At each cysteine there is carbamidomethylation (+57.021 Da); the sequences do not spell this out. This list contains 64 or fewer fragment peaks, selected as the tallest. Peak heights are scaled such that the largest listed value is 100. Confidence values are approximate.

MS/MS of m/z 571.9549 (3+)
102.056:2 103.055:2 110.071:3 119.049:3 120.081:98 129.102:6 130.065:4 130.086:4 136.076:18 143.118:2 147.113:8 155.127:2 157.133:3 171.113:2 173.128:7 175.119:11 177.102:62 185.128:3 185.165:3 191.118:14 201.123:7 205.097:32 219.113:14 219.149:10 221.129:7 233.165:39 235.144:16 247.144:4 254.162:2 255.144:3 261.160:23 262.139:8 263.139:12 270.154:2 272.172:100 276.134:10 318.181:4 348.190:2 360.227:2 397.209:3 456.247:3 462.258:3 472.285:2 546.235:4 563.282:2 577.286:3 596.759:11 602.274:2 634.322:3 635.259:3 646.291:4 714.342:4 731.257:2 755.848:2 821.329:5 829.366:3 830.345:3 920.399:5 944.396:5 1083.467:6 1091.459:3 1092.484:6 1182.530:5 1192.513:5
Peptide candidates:
- FLVYVAN(deam)FDEKDPR [90%]
Modifications: deamidation on N7
Chemical formula: C80H116N18O24
Theoretical neutral mass: 1712.8410 Da
Precursor mass error: +1.1 ppm
Share of listed intensity explained: 51%
Backbone bonds with an ion: 4 of 13
Protein: Rab GDP dissociation inhibitor beta (GDI2, P50395)
Species: Homo sapiens
Annotation: y1 at 175.12; y2 at 272.17; b2 at 261.16; b3 at 360.23; y2-H2O at 254.16; y2-NH3 at 255.14; b10-NH3 at 1182.53; a2 at 233.17; int VA-CO at 143.12; int VA at 171.11; int VY-CO at 235.14; int VY at 263.14; imm(E) at 102.06; imm(F) at 120.08; imm(Y) at 136.08

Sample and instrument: Taxonomy: Homo sapiens. Digestion: trypsin. Fragmentation = HCD.